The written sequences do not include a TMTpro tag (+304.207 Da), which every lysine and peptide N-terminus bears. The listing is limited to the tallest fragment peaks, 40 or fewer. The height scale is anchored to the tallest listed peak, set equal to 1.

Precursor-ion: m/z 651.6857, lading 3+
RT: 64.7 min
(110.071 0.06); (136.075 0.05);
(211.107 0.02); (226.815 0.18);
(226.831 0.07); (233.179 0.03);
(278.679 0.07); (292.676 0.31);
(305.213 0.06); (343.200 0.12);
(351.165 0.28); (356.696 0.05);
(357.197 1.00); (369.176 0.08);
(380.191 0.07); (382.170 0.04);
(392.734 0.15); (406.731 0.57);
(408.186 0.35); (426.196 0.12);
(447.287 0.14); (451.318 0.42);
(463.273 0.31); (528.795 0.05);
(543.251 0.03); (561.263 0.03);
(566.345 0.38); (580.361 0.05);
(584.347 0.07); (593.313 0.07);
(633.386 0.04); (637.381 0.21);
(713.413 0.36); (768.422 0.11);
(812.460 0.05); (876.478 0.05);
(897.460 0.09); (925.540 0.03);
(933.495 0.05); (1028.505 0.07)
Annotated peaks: 451.318 y1 +K; 580.361 y2 +E; 637.381 y3 +G; 768.422 y4 +M; 897.460 y5 +E; 1028.505 y6 +M; 447.287 b2 +AA; 584.347 b3 +H; 292.676 b3^2+; 357.197 b4^2+ +E; 812.460 b5 +V; 406.731 b5^2+; 925.540 b6 +L; 463.273 b6^2+; 528.795 b7^2+ +M; 593.313 b8^2+ +E; 110.071 immonium H; 305.213 cleaved tag
Suggested sequence: AAHEVLMEMGEK
Posterior probability: 99%
Modifications: only the fixed ones
Formula: C72[13C]14H143N17[15N]4O25S2
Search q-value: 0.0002
Neutral mass: 1952.035 Da
Order not shown by the fragments: A1-A2

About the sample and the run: Digestion was done with trypsin. Spectra from Orbitrap Fusion Lumos.